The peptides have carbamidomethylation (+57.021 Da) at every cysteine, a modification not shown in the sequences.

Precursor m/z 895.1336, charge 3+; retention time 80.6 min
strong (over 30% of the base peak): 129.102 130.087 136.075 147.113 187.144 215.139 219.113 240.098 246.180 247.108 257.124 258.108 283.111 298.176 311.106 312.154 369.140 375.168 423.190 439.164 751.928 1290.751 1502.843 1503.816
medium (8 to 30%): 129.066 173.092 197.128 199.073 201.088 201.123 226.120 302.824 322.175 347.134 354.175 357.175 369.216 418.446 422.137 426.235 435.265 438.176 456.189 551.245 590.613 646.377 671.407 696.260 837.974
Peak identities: y1 at 147.113, y2 at 246.180, y12 at 1290.751, y14 at 1502.843, y14 2+ at 751.928, y16 2+ at 837.974, b2 at 311.106, b3 at 439.164, b5 at 696.260, y1-H2O at 129.102, y1-NH3 at 130.087, b2-CH4SO at 247.108, b3-CH4SO at 375.168, b3-NH3 at 422.137, a2 at 283.111, int QEV at 357.175, imm Y at 136.075
Candidates, best first:
1. M[Oxidation]YQQEVTITAPN[Deamidated]GLHTRPAAQLVK | 40%
Measured neutral mass: 2682.379 Da

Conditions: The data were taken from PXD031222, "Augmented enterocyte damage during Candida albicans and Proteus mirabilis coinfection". Species in the dataset: Candida albicans and Proteus mirabilis HI4320. Sample conditions: strain: HI4320; medium: KBM cell culture medium; treatment: none (unconditioned medium); time: 5 h. Protein cleavage by trypsin. The peptides were measured on Q Exactive HF.